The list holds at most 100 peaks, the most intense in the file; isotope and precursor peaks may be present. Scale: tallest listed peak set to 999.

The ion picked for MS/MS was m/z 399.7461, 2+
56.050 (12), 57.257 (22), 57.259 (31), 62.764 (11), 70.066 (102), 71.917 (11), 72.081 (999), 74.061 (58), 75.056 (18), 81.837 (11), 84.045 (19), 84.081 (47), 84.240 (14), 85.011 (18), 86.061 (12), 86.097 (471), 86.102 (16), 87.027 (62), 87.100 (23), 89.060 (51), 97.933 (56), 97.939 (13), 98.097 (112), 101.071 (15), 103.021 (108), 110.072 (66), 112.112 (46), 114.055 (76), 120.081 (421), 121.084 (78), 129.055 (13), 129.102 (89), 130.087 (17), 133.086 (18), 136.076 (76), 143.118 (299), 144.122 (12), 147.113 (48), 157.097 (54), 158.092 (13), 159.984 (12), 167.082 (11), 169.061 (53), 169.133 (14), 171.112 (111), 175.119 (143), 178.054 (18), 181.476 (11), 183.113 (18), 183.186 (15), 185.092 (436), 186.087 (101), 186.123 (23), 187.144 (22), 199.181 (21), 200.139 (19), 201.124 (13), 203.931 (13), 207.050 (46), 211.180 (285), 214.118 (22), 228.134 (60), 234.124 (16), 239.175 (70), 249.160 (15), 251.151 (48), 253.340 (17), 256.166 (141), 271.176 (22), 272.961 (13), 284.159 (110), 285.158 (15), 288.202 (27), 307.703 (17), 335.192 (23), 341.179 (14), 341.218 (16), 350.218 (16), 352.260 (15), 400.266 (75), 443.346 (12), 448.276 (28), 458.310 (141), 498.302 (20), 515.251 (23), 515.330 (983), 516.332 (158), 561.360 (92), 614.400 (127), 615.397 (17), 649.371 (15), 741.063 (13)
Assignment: (ac)-AAVGGLLR, 99%
Mods: acetylation on the N-terminus | Elemental formula: C35H63N11O10 | Calculated monoisotopic mass: 797.4759 Da | Share of listed intensity explained: 61% | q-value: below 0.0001 | Protein match: (3R)-3-hydroxyacyl-CoA dehydrogenase (NEMVEDRAFT_v1g241360, A7RXH2) | Protein's organism: Nematostella vectensis | Order not fixed by the main ion series: G5-L6
Peak annotations: 175.119 (y1), 288.202 (y2), 458.310 (y4), 515.330 (y5), 614.400 (y6), 307.703 (y6 2+), 114.055 (b1), 185.092 (b2), 284.159 (b3), 341.179 (b4), 158.092 (y1-NH3), 271.176 (y2-NH3), 498.302 (y5-NH3), 167.082 (b2-H2O), 86.061 (a1), 157.097 (a2), 256.166 (a3), 143.118 (internal AV-CO), 171.112 (internal AV), 214.118 (internal VGG), 228.134 (internal AVG), 285.158 (internal AVGG), 341.218 (internal GGLL), 72.081 (immonium V), 86.097 (immonium L/I), 87.100 (immonium L/I iso1), 144.122 (internal AV-CO iso1), 516.332 (y5 iso1), 615.397 (y6 iso1)

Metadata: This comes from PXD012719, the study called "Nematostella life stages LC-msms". Taxonomy: Nematostella vectensis. The protease used was trypsin. Instrument: Q Exactive, HCD.